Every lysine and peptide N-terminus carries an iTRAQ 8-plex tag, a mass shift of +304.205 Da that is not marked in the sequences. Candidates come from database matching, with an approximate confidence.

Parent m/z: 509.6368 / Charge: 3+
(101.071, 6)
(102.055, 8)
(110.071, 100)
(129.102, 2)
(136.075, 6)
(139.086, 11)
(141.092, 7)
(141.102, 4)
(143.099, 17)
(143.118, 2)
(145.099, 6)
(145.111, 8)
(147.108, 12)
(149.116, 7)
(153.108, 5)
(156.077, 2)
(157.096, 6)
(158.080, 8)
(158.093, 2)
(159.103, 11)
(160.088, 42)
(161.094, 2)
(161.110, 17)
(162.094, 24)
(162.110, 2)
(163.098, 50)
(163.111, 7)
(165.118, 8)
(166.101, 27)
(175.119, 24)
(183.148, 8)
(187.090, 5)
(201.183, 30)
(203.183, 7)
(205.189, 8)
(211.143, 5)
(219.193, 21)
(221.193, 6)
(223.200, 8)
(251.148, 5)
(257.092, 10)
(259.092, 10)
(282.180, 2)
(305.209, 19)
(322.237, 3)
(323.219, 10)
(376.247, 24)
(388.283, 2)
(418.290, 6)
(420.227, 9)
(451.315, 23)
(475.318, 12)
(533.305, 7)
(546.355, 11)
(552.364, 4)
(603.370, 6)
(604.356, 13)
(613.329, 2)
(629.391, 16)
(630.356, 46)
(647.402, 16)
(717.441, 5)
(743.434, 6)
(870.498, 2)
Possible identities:
* AVATHLPLASSR 99%
Mods: only the fixed ones
Theoretical neutral mass: 1525.8883 Da
Precursor mass error: +0.2 ppm
Protein: Dehydrogenase/reductase (SDR family) member 12 (A0A3Q1G7E7)
Residues: 285-296
Organism: Acanthochromis polyacanthus
Precursor neutral mass: 1525.889 Da
Fragment assignments:
(101.071, 6) "n/a"
(102.055, 8) "n/a"
(110.071, 100) "imm. H"
(129.102, 2) "n/a"
(136.075, 6) "n/a"
(139.086, 11) "n/a"
(141.092, 7) "n/a"
(141.102, 4) "n/a"
(143.099, 17) "n/a"
(143.118, 2) "n/a"
(145.099, 6) "n/a"
(145.111, 8) "n/a"
(147.108, 12) "n/a"
(149.116, 7) "n/a"
(153.108, 5) "n/a"
(156.077, 2) "n/a"
(157.096, 6) "n/a"
(158.080, 8) "n/a"
(158.093, 2) "y1-NH3"
(159.103, 11) "n/a"
(160.088, 42) "n/a"
(161.094, 2) "n/a"
(161.110, 17) "n/a"
(162.094, 24) "n/a"
(162.110, 2) "n/a"
(163.098, 50) "n/a"
(163.111, 7) "n/a"
(165.118, 8) "n/a"
(166.101, 27) "n/a"
(175.119, 24) "y1"
(183.148, 8) "n/a"
(187.090, 5) "n/a"
(201.183, 30) "n/a"
(203.183, 7) "n/a"
(205.189, 8) "n/a"
(211.143, 5) "n/a"
(219.193, 21) "n/a"
(221.193, 6) "n/a"
(223.200, 8) "n/a"
(251.148, 5) "n/a"
(257.092, 10) "n/a"
(259.092, 10) "n/a"
(282.180, 2) "int PLA"
(305.209, 19) "n/a"
(322.237, 3) "n/a"
(323.219, 10) "n/a"
(376.247, 24) "b1"
(388.283, 2) "n/a"
(418.290, 6) "n/a"
(420.227, 9) "n/a"
(451.315, 23) "n/a"
(475.318, 12) "b2"
(533.305, 7) "y5"
(546.355, 11) "b3"
(552.364, 4) "n/a"
(603.370, 6) "n/a"
(604.356, 13) "n/a"
(613.329, 2) "y6-NH3"
(629.391, 16) "b4-H2O"
(630.356, 46) "y6"
(647.402, 16) "b4"
(717.441, 5) "n/a"
(743.434, 6) "y7"
(870.498, 2) "n/a"

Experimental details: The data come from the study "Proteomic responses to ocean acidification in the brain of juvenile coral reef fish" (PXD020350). The origin of the sample is Acanthochromis polyacanthus. Sample conditions: material: whole brain; time: juvenile, 5 weeks old; extract: protein, tryptic peptides, SCX fractionated; mixed channels: control and elevated CO2 (short-term, long-term, inter-generational) for sensitive and tolerant parental phenotypes. Proteolysis: trypsin. Note that the instrument was Q Exactive HF.